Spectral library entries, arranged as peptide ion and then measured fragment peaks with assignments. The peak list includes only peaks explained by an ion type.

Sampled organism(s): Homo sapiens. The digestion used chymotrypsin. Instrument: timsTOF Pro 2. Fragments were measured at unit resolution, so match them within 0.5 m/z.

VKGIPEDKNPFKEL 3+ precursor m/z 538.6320
370.31|16.1 [b7++ or a4]
389.27|10.0 [y3]
398.31|8.9 [b4]
438.28|9.8 [y7++]
495.79|7.0 [y8++]
560.31|8.0 [y9++]
608.84|100.0 [y10++]
633.38|45.3 [y5]
634.39|13.6 [y5 M+1]
693.88|58.5 [y12++]
747.42|11.3 [y6]
757.93|13.6 [y13++]
867.49|7.0 [b8]
Confidence: almost certain

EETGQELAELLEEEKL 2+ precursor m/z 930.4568
389.27|29.7 [y3]
399.18|17.5 [b4-H2O]
518.31|93.2 [y4]
519.31|12.4 [y4 M+1]
545.25|13.8 [b5]
629.34|13.6 [y5-H2O]
647.34|100.0 [y5]
648.35|53.7 [y5 M+1]
656.27|51.8 [b6-H2O]
750.97|11.9 [y13++]
760.42|54.8 [y6]
761.41|14.7 [y6 M+1]
769.35|17.7 [b7-H2O]
787.36|50.3 [b7]
801.41|16.7 [y14++]
840.38|19.2 [b8-H2O]
858.39|43.1 [b8]
873.49|47.4 [y7]
921.46|42.0 [p-H2O++]
969.41|12.3 [b9-H2O]
1002.53|56.9 [y8]
1003.53|19.8 [y8 M+1]
1073.55|35.6 [y9]
1074.58|17.1 [y9 M+1]
1082.48|19.7 [b10-H2O]
Confidence: almost certain